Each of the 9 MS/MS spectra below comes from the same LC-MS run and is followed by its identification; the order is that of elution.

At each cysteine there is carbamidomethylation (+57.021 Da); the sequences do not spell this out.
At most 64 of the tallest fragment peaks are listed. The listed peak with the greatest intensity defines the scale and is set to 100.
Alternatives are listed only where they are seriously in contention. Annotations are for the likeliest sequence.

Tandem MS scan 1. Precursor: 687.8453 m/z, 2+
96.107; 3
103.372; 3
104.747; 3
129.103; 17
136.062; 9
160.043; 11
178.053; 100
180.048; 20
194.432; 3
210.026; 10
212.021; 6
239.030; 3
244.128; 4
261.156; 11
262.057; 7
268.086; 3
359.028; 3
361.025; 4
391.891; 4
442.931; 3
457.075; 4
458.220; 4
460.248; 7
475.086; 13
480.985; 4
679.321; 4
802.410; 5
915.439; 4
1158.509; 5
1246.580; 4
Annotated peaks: y2+ +NK = 261.156, y4+ +AQ = 460.248, y7+ +IND = 802.410, y11+ = 1246.580, b8+ = 915.439, b8++ = 458.220, y1-H2O+ = 129.103, y2-NH3+ = 244.128, y10-NH3+ = 1158.509, prec-NH3++ = 679.321
Sequence: KAQNMINDAQNK
Estimated probability: 90%

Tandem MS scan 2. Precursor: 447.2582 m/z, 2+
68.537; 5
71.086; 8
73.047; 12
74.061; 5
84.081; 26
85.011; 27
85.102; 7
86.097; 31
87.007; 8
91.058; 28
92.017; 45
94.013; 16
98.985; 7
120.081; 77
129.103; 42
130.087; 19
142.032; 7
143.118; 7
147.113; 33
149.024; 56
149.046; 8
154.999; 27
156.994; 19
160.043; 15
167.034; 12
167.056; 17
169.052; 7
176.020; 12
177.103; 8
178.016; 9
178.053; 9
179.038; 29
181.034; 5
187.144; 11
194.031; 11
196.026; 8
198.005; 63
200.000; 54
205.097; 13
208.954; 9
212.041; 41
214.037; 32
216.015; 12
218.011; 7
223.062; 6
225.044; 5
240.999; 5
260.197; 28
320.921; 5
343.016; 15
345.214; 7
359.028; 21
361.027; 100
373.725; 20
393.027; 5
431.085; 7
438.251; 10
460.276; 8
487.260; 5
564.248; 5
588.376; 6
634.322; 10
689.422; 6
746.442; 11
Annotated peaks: y1+ +K = 147.113, y2+ +L = 260.197, y4+ +AE = 460.276, y5+ +K = 588.376, y6+ +T = 689.422, y6++ = 345.214, y7+ +G = 746.442, y7++ = 373.725, b2+ +FG = 205.097, b6+ = 634.322, y1-H2O+ = 129.103, y1-NH3+ = 130.087, a2+ = 177.103, prec-H2O++ = 438.251, immonium T = 74.061, immonium K-NH3 = 84.081, immonium L/I = 86.097, immonium F = 120.081
Sequence: FGTKAELK
Estimated probability: 99%

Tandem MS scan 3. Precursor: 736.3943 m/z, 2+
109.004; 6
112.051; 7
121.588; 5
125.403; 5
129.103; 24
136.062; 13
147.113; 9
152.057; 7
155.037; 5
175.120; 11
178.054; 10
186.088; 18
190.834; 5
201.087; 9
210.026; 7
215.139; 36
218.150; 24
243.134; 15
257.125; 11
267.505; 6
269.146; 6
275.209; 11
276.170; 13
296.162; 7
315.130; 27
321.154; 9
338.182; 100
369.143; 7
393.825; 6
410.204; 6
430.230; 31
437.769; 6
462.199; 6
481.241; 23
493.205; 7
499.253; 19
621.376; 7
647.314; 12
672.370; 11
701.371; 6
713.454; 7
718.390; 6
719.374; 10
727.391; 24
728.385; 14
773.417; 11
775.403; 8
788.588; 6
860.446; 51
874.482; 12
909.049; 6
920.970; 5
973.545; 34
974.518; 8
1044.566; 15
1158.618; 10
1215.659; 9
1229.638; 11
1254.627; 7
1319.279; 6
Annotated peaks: y1+ +K = 147.113, y2+ +A = 218.150, y4+ +PD = 430.230, y6+ +NK = 672.370, y7+ +T = 773.417, y8+ +S = 860.446, y9+ +I = 973.545, y10+ +A = 1044.566, y11+ +N = 1158.618, y12+ +A = 1229.638, b2+ +EI = 243.134, b5+ +ANA = 499.253, b12+ = 1254.627, y1-H2O+ = 129.103, b3-H2O+ = 296.162, b4-H2O+ = 410.204, b5-H2O+ = 481.241, a2+ = 215.139, prec-H2O++ = 727.391, int. AN = 186.088, int. ANA = 257.125
Sequence: EIANAISTNKPDAK
Estimated probability: 99%

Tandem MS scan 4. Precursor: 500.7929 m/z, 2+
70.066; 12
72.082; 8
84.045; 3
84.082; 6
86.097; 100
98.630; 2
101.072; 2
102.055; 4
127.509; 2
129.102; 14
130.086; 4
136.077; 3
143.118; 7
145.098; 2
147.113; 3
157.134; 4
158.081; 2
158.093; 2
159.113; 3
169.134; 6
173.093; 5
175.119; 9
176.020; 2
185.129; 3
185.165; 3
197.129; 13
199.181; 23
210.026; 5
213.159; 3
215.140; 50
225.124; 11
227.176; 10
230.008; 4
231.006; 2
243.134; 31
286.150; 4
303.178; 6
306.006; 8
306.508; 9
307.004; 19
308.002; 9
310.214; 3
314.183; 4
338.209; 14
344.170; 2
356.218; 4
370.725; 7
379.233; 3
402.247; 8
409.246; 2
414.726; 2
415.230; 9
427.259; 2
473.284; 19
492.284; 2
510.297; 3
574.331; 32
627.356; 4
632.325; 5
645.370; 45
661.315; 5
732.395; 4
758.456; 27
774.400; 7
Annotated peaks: y1+ +R = 175.119, y2+ +Q = 303.178, y3+ +V = 402.247, y4+ +A = 473.284, y5+ +T = 574.331, y6+ +A = 645.370, y7+ +L = 758.456, b2+ +EL = 243.134, b3+ +L = 356.218, b4+ +A = 427.259, y1-NH3+ = 158.093, y2-NH3+ = 286.150, y6-H2O+ = 627.356, y6-H2O++ = 314.183, y7-H2O++ = 370.725, b2-H2O+ = 225.124, b3-H2O+ = 338.209, b4-H2O+ = 409.246, b5-H2O+ = 510.297, a1+ = 102.055, a2+ = 215.140, prec-NH3++ = 492.284, int. AT-CO = 145.098, int. LA-CO = 157.134, int. AT = 173.093, int. LA = 185.129, int. LL-CO = 199.181, int. LL = 227.176, immonium V = 72.082, immonium E-H2O = 84.045, immonium L/I = 86.097, immonium Q = 101.072
Sequence: ELLATAVQR
Estimated probability: 99%

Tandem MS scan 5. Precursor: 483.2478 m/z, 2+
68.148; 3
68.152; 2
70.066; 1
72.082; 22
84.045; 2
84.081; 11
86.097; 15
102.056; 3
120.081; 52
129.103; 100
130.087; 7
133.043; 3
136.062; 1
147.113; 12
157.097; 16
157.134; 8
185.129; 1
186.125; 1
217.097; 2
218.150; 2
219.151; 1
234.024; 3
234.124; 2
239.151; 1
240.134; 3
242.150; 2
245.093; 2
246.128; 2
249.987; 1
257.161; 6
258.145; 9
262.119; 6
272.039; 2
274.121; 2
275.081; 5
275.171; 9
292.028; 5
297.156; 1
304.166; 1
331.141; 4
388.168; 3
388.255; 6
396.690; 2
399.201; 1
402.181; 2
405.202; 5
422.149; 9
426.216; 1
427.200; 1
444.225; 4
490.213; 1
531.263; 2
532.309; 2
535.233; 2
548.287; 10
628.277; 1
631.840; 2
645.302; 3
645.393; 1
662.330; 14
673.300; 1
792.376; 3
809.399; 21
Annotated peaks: y1+ +K = 147.113, y2+ +Q = 275.171, y3+ +I = 388.255, y4+ +C = 548.287, y5+ +N = 662.330, y6+ +F = 809.399, y6++ = 405.202, b2+ +GV = 157.097, b3+ +F = 304.166, y1-NH3+ = 130.087, y2-H2O+ = 257.161, y2-NH3+ = 258.145, y4-NH3+ = 531.263, y5-NH3+ = 645.302, y6-NH3+ = 792.376, y6-NH3++ = 396.690, a2+ = 129.103, int. FN-CO = 234.124, int. IQ = 242.150, int. CI-CO = 246.128, int. FN = 262.119, int. CI = 274.121, int. NC = 275.081, int. NCI = 388.168, int. CIQ = 402.181, int. FNC = 422.149, int. FNCI = 535.233, immonium V = 72.082, immonium Q-NH3 = 84.045, immonium K-NH3 = 84.081, immonium L/I = 86.097, immonium F = 120.081, immonium C(cam) = 133.043
Sequence: GVFNCIQK
Estimated probability: 99%

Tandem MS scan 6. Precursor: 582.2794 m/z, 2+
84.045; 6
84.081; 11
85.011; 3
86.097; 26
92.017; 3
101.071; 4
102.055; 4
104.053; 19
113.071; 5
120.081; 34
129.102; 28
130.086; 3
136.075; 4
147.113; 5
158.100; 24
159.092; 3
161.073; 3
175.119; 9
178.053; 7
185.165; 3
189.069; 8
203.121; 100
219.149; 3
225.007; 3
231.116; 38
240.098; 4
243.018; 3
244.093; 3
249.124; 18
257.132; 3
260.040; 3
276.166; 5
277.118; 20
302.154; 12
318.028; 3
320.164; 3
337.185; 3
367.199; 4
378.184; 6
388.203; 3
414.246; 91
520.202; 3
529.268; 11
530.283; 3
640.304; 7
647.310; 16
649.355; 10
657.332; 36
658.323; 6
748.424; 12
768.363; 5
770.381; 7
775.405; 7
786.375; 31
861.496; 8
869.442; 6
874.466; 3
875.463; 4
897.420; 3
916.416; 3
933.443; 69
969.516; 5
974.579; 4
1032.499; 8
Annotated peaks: y1+ +R = 175.119, y4+ +PAA = 414.246, y5+ +D = 529.268, y6+ +Q = 657.332, y7+ +E = 786.375, y8+ +F = 933.443, b2+ +MV = 231.116, b3+ +F = 378.184, y6-NH3+ = 640.304, y6-H2O++ = 320.164, y7-H2O+ = 768.363, y8-NH3+ = 916.416, a2+ = 203.121, int. QD = 244.093, int. FE-CO = 249.124, int. FE = 277.118, int. FEQD = 520.202, immonium E-H2O = 84.045, immonium Q = 101.071, immonium E = 102.055, immonium M = 104.053, immonium F = 120.081
Sequence: MVFEQDPAAR
Estimated probability: 99%
Likely also present: DRQQEIVVKGANETR/3 at m/z 581.64, with y2+ = 276.166, y6+ = 647.310, b6+ = 770.381, y7+ = 775.405, b7+ = 869.442

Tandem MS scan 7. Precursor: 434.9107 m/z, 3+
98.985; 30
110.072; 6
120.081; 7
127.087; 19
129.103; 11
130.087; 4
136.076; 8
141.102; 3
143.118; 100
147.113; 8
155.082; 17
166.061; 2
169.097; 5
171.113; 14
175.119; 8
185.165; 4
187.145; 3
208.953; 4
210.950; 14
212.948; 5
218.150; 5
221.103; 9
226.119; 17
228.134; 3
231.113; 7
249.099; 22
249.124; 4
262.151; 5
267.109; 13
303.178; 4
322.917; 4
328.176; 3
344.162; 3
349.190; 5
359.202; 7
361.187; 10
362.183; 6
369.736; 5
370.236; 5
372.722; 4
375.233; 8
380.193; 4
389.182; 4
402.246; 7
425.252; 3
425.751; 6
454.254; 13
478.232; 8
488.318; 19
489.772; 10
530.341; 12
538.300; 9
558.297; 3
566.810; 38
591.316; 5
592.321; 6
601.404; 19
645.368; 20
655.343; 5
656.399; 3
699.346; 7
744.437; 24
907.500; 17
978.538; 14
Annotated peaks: y1+ +R = 175.119, y2+ +Q = 303.178, y3+ +V = 402.246, y4+ +K = 530.341, y5+ +D = 645.368, y6+ +V = 744.437, y6++ = 372.722, y7+ +Y = 907.500, y7++ = 454.254, y8+ +A = 978.538, y8++ = 489.772, y9++ +P = 538.300, y9+++ = 359.202, y10++ +G = 566.810, b2+ +GI = 171.113, b3+ +G = 228.134, y10-NH3++ = 558.297, a2+ = 143.118, int. GP-CO = 127.087, int. PA-CO = 141.102, int. GP = 155.082, int. PA = 169.097, int. GPA = 226.119, int. GPAY = 389.182, immonium Y = 136.076
Sequence: GIGPAYVDKVQR
Estimated probability: 99%

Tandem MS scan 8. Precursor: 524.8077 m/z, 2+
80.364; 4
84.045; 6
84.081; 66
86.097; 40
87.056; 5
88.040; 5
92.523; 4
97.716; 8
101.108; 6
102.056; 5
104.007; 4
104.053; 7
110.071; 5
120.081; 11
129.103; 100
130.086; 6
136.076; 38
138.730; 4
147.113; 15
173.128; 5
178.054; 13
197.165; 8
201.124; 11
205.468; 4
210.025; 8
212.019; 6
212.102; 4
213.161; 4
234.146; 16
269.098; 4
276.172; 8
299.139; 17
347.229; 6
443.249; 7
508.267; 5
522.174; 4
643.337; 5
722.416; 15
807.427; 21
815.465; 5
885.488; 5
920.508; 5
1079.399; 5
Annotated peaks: y1+ +K = 147.113, y2+ +S = 234.146, y3+ +L = 347.229, y7+ = 807.427, y8+ +I = 920.508, b7+ = 815.465, y1-H2O+ = 129.103, y1-NH3+ = 130.086, a1+ = 101.108, immonium E-H2O = 84.045, immonium K-NH3 = 84.081, immonium L/I = 86.097, immonium E = 102.056, immonium M = 104.053
Sequence: KIETMVLSK
Estimated probability: 99%

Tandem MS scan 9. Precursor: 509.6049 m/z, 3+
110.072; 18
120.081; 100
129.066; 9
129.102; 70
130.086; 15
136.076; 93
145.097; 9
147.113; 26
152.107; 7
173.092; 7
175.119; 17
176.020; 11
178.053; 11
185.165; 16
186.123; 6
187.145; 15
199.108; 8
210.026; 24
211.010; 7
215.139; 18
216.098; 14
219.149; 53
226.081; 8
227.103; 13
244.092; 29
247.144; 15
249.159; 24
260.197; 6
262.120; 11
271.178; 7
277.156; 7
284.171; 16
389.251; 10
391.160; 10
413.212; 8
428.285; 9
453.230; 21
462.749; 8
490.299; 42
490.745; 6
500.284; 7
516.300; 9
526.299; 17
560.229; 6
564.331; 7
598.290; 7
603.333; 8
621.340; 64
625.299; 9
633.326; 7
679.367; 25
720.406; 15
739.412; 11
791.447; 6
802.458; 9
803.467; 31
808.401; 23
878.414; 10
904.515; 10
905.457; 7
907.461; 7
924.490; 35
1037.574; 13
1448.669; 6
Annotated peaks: y1+ +K = 147.113, y2+ +H = 284.171, y3+ +E = 413.212, y4+ +L = 526.299, y6+ +NV = 739.412, y8+ +GQ = 924.490, y8++ = 462.749, y9+ +I = 1037.574, b2+ +VF = 247.144, y1-H2O+ = 129.102, y1-NH3+ = 130.086, y8-NH3+ = 907.461, a2+ = 219.149, int. FNE = 391.160, immonium H = 110.072, immonium F = 120.081
Sequence: VFNEIGQNVLEHK
Estimated probability: 99%

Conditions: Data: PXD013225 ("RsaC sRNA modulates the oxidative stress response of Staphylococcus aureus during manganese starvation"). Organism(s): Staphylococcus aureus. Conditions of this sample: material: cytoplasmic proteins; method: label-free nanoLC-MS/MS. Cleavage enzyme: trypsin.